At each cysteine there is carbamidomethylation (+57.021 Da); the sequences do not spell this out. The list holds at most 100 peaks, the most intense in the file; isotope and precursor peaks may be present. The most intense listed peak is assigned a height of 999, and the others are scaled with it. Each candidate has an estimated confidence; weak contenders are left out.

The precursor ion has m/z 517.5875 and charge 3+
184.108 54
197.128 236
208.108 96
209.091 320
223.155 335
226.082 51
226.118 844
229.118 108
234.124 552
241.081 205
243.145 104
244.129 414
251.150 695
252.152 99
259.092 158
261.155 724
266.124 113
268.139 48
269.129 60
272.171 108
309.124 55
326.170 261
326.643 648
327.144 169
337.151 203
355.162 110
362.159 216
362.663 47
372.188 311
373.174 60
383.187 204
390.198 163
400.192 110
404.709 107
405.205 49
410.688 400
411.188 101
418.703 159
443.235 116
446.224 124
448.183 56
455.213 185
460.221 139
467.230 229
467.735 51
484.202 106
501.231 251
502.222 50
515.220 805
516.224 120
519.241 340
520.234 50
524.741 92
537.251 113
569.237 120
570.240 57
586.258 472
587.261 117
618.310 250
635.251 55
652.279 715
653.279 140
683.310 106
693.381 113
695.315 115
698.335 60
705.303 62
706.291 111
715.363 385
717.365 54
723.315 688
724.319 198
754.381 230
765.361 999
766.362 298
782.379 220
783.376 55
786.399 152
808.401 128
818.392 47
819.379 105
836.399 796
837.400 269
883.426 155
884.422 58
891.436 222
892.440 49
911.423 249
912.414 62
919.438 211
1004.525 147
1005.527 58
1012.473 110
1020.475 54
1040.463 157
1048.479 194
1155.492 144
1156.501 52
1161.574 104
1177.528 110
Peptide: IHQRDDAPVEENK
How sure: good
Modified residues: none; Chemical formula: C64H103N21O24; Monoisotopic mass: 1549.7485 Da; Error: -5.0 ppm; Bond coverage: 7 of 12; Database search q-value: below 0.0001; Source protein: Uncharacterized protein (LMXM_08_1100, E9AMI0); Observed mass: 1549.741 Da; Order taken from the database: I1-H2, Q3-D6, N12-K13
Peak identities: 223.16 [a2]; 243.15 [y2-H2O]; 244.13 [y2-NH3]; 251.15 [b2]; 252.15 [b2 iso1]; 261.16 [y2]; 326.17 [internal-PVE]; 372.19 [y3-H2O]; 373.17 [y3-NH3]; 383.19 [b6++]; 390.20 [y3]; 400.19 [internal-QRD]; 418.70 [b7++]; 455.21 [internal-PVEE]; 467.23 [b8++]; 467.74 [b8++ iso1]; 501.23 [y4-H2O]; 515.22 [internal-QRDD]; 516.22 [internal-QRDD iso1]; 519.24 [y4]; 537.25 [internal-HQRD]; 618.31 [y5]; 698.34 [y6-NH3]; 715.36 [y6]; 765.36 [b6]; 766.36 [b6 iso1]; 786.40 [y7]; 808.40 [a7]; 818.39 [b7-H2O]; 819.38 [b7-NH3]; 836.40 [b7]; 837.40 [b7 iso1]; 1161.57 [b10]

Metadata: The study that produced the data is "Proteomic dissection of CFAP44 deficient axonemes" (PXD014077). The sample analysed here came from Leishmania mexicana MHOM/GT/2001/U1103. Promastigotes extracted with 1% octylglucoside, then 1M NaCl; flagellar skeletons purified by sucrose gradient centrifugation; FASP tryptic digestion; LC-MS/MS on Q Exactive; label-free quantitation (SINQ). The sample: strain: MHOM/GT/2001/U1103 Cas9 T7; material: flagellar skeletons (axonemes) of promastigotes; genotype: parental (Cas9 T7); extract: detergent- and salt-insoluble flagellar skeleton fraction. The digesting enzyme was trypsin. Recorded with HCD fragmentation (instrument: Q Exactive).